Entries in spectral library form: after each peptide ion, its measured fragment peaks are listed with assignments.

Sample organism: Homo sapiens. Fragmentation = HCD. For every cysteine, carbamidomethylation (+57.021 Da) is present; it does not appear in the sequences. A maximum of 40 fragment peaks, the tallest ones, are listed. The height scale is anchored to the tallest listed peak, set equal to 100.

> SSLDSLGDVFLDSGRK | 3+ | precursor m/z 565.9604
(101.07,13.64)
(102.06,28.00)
(104.05,20.78)
(110.07,21.30)
(117.06,18.36)
(120.08,100.00) "Imm-F"
(129.07,15.37)
(129.10,31.27) "y1-H2O"
(130.07,13.10)
(130.09,27.61) "y1-NH3"
(133.09,18.65)
(136.08,28.54)
(147.08,31.37) "a2"
(147.11,48.66) "y1"
(173.13,38.43) "int(SL-CO)"
(175.07,33.57) "b2"
(183.15,21.58)
(201.12,79.44) "int(SL)"
(211.15,13.57)
(229.12,32.54) "int(LD)"
(270.15,21.29) "b3-H2O"
(284.17,31.49)
(298.14,14.09) "int(SLD-H2O)"
(316.15,16.03) "int(SLD)"
(447.27,32.20) "y4"
(547.29,30.35) "y10²⁺"
(562.30,35.69) "y5"
(574.36,13.60)
(603.83,12.81) "y11²⁺"
(647.35,39.70) "y12²⁺"
(675.38,29.91) "y6"
(704.86,42.09) "y13²⁺"
(735.45,20.58)
(761.41,19.07) "y14²⁺"
(799.96,13.61)
(822.45,49.73) "y7"
(902.51,14.64)
(921.51,15.93)
(922.51,18.09)
(1093.57,29.10) "y10"
How sure: 99%

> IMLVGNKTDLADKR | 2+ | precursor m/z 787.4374
(120.08,4.13)
(129.10,5.27)
(169.13,5.91)
(175.12,19.57) "y1"
(185.16,3.66)
(214.64,3.11)
(214.66,2.73)
(217.14,20.92) "a2"
(226.12,4.44)
(232.51,2.52)
(245.13,42.07) "b2"
(261.16,3.14)
(303.21,100.00) "y2"
(316.91,2.85)
(331.16,3.09)
(358.21,25.39) "b3"
(429.29,3.80)
(451.23,3.63)
(546.25,3.37)
(559.30,3.61) "y10²⁺"
(602.26,3.56)
(602.36,14.99) "y5"
(608.84,14.53) "y11²⁺"
(657.39,4.46)
(665.38,14.15) "y12²⁺"
(681.18,3.86)
(682.72,4.65)
(730.89,13.28) "y13²⁺"
(778.92,16.57) "precursor-NH3²⁺"
(818.43,13.25) "y7"
(946.54,7.48) "y8"
(972.51,5.26) "b9"
(1023.05,14.58)
(1027.54,4.29)
(1060.58,7.77) "y9"
(1117.59,36.41) "y10"
(1118.62,25.53)
(1216.65,7.05) "y11"
(1271.68,22.30) "b12"
(1301.47,3.75)
How sure: 99%